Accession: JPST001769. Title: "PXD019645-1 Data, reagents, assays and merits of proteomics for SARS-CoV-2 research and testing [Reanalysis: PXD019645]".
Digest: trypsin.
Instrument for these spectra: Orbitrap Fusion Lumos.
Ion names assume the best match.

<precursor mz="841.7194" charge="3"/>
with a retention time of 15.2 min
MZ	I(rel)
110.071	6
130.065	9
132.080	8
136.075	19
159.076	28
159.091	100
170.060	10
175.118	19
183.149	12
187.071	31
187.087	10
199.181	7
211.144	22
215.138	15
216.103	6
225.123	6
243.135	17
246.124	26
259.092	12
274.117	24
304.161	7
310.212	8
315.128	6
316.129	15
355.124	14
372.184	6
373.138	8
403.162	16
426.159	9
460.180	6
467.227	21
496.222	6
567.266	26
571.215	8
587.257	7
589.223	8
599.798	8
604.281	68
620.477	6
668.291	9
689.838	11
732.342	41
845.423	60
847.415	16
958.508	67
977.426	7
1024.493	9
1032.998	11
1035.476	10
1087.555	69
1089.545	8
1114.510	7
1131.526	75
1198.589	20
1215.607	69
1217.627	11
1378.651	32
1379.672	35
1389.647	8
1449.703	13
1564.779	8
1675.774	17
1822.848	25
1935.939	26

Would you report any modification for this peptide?
The answer is no.

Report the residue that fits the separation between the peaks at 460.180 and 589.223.
Between the peaks lies a gap of 129.043, matching glutamate (E), for which the residue mass is 129.043.

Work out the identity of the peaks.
{"y1 +R": 175.118, "y2 +E": 304.161, "y3 +Y": 467.227, "y4 +H": 604.281, "y5 +Q": 732.342, "y6 +L": 845.423, "y7 +L": 958.508, "y8 +E": 1087.555, "y9 +Q": 1215.607, "y10 2+ +Y": 689.838, "y11 +A": 1449.703, "b2 +DA": 187.071, "b4 +SW": 460.180, "b5 +E": 589.223, "y4-NH3": 587.257, "y9-NH3": 1198.589, "y9-NH3 2+": 599.798, "y13-NH3": 1675.774, "b5-H2O": 571.215, "a2": 159.076, "internal EL-CO": 215.138, "internal EL-H2O": 225.123, "internal EL": 243.135, "internal SW-CO": 246.124, "internal EE": 259.092, "internal SW": 274.117, "internal ENA": 315.128, "internal WE": 316.129, "internal SWE": 403.162, "immonium H": 110.071, "immonium Y": 136.075, "immonium W": 159.091}

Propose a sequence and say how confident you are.
1. DASWELEENAYQELLQHYER - 99%

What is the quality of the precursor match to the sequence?
Theoretical m/z = 841.7189, thus error = +0.5 ppm.

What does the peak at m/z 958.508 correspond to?
mz=958.508; ion=y7; description=the last 7 residues (LLQHYER), charge 1+

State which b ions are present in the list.
b2, b4 and b5.